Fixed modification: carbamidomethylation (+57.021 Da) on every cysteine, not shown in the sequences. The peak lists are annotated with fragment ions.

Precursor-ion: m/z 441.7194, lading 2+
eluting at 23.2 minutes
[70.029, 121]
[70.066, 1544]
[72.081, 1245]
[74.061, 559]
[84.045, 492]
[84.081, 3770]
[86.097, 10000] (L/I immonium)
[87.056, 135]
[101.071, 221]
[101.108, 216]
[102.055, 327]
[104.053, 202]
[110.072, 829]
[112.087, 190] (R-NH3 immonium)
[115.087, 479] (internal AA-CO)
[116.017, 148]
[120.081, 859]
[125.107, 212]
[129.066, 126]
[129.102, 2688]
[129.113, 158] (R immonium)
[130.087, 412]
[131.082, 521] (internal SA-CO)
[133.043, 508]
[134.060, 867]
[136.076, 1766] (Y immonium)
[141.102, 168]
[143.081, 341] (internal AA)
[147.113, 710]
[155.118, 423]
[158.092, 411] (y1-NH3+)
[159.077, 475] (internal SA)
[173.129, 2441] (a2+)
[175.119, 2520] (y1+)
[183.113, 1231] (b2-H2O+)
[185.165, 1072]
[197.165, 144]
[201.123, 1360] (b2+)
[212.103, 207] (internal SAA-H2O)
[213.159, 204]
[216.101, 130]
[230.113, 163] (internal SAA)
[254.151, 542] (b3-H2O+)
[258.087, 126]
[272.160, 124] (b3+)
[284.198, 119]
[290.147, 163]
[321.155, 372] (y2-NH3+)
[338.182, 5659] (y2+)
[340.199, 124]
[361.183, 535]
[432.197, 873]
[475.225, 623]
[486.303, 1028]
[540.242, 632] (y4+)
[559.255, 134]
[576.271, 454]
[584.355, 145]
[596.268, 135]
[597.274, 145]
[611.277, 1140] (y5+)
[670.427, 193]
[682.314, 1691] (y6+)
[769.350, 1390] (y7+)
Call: LSAASDYR (firm, 99%)
PTMs: none
Formula: C37H59N11O14
Precursor mass error: -0.1 ppm
Backbone bonds with an ion: 6 of 7
Protein: Fibrinogen C-terminal domain-containing protein (DPMN_186126, A0A9D4DLQ6)
Location: 556-563
Protein's organism: Dreissena polymorpha
Observed mass: 881.424 Da
Residues the ladder does not order: S5-D6

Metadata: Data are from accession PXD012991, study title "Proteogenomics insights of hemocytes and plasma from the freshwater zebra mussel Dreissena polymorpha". Organism(s): Dreissena polymorpha. The digest was prepared with trypsin. The mass spectrometer used for acquisition was Q Exactive.